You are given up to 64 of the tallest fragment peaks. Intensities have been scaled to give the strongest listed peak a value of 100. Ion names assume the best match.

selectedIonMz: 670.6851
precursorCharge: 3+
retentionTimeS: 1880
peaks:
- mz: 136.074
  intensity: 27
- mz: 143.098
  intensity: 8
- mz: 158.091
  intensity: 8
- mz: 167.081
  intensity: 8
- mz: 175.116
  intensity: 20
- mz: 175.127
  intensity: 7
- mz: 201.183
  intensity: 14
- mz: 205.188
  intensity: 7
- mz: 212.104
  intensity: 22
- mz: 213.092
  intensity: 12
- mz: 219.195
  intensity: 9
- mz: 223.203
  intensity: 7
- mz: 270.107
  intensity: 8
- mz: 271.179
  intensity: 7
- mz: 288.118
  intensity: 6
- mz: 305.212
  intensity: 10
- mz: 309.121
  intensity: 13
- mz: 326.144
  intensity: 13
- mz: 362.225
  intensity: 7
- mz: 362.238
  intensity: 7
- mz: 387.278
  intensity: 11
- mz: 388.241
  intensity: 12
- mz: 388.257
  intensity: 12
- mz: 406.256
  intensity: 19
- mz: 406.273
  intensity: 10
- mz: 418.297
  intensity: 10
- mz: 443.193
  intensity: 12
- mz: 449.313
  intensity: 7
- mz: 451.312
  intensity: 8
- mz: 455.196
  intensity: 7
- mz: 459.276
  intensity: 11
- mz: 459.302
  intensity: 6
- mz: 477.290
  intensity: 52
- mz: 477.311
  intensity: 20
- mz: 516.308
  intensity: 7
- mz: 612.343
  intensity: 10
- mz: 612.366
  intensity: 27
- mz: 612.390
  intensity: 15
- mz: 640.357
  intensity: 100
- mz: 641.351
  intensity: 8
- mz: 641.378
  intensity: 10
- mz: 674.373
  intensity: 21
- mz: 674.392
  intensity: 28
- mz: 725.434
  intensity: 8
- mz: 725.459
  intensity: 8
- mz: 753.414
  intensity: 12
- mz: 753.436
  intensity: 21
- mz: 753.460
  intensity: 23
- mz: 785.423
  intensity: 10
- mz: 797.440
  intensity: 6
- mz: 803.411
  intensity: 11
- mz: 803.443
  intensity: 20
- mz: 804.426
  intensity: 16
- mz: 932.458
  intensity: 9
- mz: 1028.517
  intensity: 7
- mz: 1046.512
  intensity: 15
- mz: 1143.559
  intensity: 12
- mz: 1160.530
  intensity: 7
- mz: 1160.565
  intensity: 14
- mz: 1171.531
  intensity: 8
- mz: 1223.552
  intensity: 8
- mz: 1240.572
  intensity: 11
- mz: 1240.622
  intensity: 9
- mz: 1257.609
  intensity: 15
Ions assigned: {"175.116": "y1 +R", "387.278": "y3 +VL", "516.308": "y4 +E", "674.392": "y6 +GT", "803.411": "y7 +E", "932.458": "y8 +E", "1046.512": "y9 +N", "1160.565": "y10 +N", "1257.609": "y11 +P", "406.256": "b1 +[+304.2054]-T", "477.290": "b2 +A", "640.357": "b3 +Y", "753.436": "b4 +L", "158.091": "y1-17", "271.179": "y2-17", "785.423": "y7-18", "1028.517": "y9-18", "1240.572": "y11-17", "459.276": "b2-18", "612.366": "a3", "270.107": "EGT-18 internal", "288.118": "EGT internal", "326.144": "PNN internal", "136.074": "immonium Y"}
Candidates:
* [+304.2054]-TAYLPNNEEGTEVLR (prob. 0.99)
PTMs: an iTRAQ 8-plex tag on the N-terminus
Cleavages seen: 12 of 14
Protein match: E3 ubiquitin-protein ligase (DTX3L, A0ABI7Z3F3)
Protein's organism: Felis catus
Observed mass: 2009.033 Da

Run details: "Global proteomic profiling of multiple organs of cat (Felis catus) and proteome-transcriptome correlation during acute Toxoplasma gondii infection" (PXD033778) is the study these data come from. Source species: Felis catus. Sample conditions: time: 7 days post-infection. Proteins were proteolysed with trypsin. Note that the instrument was TripleTOF 5600.